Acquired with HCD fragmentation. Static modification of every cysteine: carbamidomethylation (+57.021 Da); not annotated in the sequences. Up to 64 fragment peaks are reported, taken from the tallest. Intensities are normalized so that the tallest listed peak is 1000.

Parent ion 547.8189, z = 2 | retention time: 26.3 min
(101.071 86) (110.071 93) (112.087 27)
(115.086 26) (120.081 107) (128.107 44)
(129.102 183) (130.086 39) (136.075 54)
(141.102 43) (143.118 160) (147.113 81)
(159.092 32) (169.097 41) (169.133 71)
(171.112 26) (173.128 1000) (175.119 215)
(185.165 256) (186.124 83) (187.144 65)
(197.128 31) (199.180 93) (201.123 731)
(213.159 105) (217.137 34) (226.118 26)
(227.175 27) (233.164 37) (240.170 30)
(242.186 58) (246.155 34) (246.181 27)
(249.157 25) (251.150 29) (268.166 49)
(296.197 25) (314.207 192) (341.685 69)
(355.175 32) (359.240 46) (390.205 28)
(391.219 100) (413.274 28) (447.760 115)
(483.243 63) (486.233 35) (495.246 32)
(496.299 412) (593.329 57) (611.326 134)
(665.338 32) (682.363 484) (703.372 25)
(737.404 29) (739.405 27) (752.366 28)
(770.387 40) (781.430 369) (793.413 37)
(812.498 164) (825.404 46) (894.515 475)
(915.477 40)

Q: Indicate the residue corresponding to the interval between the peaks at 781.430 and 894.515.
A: The residue mass of leucine or isoleucine (L/I) is 113.084, which matches the gap of 113.085.

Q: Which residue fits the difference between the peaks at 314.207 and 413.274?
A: The match is valine (V): gap 99.067, residue mass 99.068.

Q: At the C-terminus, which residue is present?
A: That is arginine (R).

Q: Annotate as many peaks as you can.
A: 175.12: y1, 246.16: y2, 359.24: y3, 496.30: y4, 611.33: y5, 682.36: y6, 341.69: y6^2+, 781.43: y7, 391.22: y7^2+, 894.52: y8, 447.76: y8^2+, 201.12: b2, 314.21: b3, 413.27: b4, 665.34: y6-NH3, 296.20: b3-H2O, 173.13: a2, 143.12: internal VA-CO, 171.11: internal VA, 185.17: internal VL-CO, 213.16: internal VL, 251.15: internal HL, 110.07: imm H, 112.09: imm R-NH3

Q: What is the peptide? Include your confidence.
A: TVLVADHLAR (99%)

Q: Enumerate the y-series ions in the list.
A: y1, y2, y3, y4, y5, y6, y7 and y8.

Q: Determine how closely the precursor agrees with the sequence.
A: Calculated m/z 547.8195 implies an error of -1.0 ppm.

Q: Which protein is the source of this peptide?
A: DALR anticodon-binding domain-containing protein 3 (DALRD3, Q5D0E6), residues 139 to 148.